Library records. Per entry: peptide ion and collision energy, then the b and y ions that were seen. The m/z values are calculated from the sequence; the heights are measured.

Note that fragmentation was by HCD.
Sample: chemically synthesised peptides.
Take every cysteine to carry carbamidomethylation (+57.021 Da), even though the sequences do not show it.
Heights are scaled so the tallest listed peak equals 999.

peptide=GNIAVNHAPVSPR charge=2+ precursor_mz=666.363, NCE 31
172.072 = 270 = b2; 175.119 = 30 = y1; 272.172 = 140 = y2; 285.156 = 519 = b3; 356.193 = 480 = b4; 359.204 = 110 = y3; 382.214 = 90 = y7^2; 439.236 = 150 = y8^2
455.261 = 140 = b5; 488.770 = 150 = y9^2; 524.288 = 320 = y10^2; 555.325 = 999 = y5; 580.830 = 240 = y11^2; 626.362 = 619 = y6; 637.852 = 40 = y12^2; 706.363 = 200 = b7
763.421 = 519 = y7; 777.400 = 330 = b8; 877.464 = 869 = y8; 976.532 = 440 = y9; 1047.569 = 380 = y10; 1160.653 = 40 = y11

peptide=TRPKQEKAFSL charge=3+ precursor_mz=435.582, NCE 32
132.102 = 999 = y1; 219.134 = 509 = y2; 258.156 = 689 = b2; 306.185 = 140 = b5^2; 370.706 = 70 = b6^2; 434.754 = 240 = b7^2; 470.272 = 519 = b8^2; 483.304 = 559 = b4
543.806 = 380 = b9^2; 587.322 = 490 = b10^2; 611.362 = 160 = b5; 694.377 = 100 = y6; 740.405 = 250 = b6; 868.500 = 130 = b7; 939.537 = 90 = b8

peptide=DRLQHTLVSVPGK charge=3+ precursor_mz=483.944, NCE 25
147.113 = 170 = y1; 204.134 = 100 = y2; 301.187 = 779 = y3; 325.672 = 440 = b5^2; 350.224 = 30 = y7^2; 376.196 = 999 = b6^2; 400.255 = 50 = y4; 400.747 = 70 = y8^2
432.738 = 529 = b7^2; 469.277 = 130 = y9^2; 482.272 = 330 = b8^2; 487.287 = 270 = y5; 513.278 = 130 = b4; 525.788 = 230 = b9^2; 575.322 = 140 = b10^2; 586.356 = 629 = y6
650.337 = 260 = b5; 652.359 = 90 = b12^2; 699.440 = 480 = y7; 751.385 = 50 = b6; 800.488 = 210 = y8; 1149.637 = 40 = b10

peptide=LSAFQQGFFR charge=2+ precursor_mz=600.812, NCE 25
175.119 = 150 = y1; 201.123 = 390 = b2; 272.160 = 260 = b3; 322.187 = 240 = y2; 391.701 = 180 = y6^2; 419.229 = 140 = b4; 465.235 = 350 = y7^2; 469.256 = 130 = y3
500.754 = 350 = y8^2; 526.277 = 779 = y4; 544.270 = 280 = y9^2; 547.287 = 130 = b5; 654.336 = 899 = y5; 675.346 = 90 = b6; 732.367 = 30 = b7; 782.394 = 999 = y6
879.436 = 30 = b8; 929.463 = 729 = y7; 1000.500 = 659 = y8; 1026.504 = 20 = b9; 1087.532 = 370 = y9

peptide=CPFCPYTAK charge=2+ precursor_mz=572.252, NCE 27
147.113 = 450 = y1; 218.150 = 220 = y2; 258.091 = 80 = b2; 319.198 = 180 = y3; 405.159 = 589 = b3; 443.710 = 90 = y7^2; 492.236 = 899 = y8^2; 565.190 = 200 = b4
579.314 = 999 = y5; 739.344 = 639 = y6; 886.413 = 819 = y7; 983.466 = 270 = y8; 997.391 = 90 = b8